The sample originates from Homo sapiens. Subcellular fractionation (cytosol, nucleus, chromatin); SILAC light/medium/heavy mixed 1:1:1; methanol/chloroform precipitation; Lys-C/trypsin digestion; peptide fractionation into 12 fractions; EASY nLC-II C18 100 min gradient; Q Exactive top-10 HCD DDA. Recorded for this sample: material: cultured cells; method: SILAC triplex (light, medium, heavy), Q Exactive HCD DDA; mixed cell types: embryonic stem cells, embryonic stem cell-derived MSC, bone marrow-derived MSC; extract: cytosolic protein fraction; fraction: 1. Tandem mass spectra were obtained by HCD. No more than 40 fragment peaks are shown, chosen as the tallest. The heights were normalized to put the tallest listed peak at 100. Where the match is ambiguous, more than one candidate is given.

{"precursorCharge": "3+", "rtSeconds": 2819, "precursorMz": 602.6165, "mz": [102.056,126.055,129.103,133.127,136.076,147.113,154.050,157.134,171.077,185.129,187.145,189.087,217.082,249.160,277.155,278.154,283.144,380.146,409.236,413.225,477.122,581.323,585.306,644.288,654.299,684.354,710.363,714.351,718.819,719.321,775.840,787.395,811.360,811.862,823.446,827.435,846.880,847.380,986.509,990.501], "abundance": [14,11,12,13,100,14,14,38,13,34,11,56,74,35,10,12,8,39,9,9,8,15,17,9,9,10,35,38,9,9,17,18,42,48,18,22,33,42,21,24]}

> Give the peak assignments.
147.113 [y1], 278.154 [y2], 654.299 [y10++], 718.819 [y11++], 775.840 [y12++], 811.360 [y13++], 846.880 [y14++], 185.129 [b2], 129.103 [y1-H2O], 157.134 [a2], 102.056 [imm(E)], 719.321 [y11++ isotope], 811.862 [y13++ isotope], 847.380 [y14++ isotope]

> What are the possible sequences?
IAANEETQEREEQMK 0.99

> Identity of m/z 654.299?
At m/z 654.299: y10++, corresponding to the last 10 residues (ETQEREEQMK), charge 2+.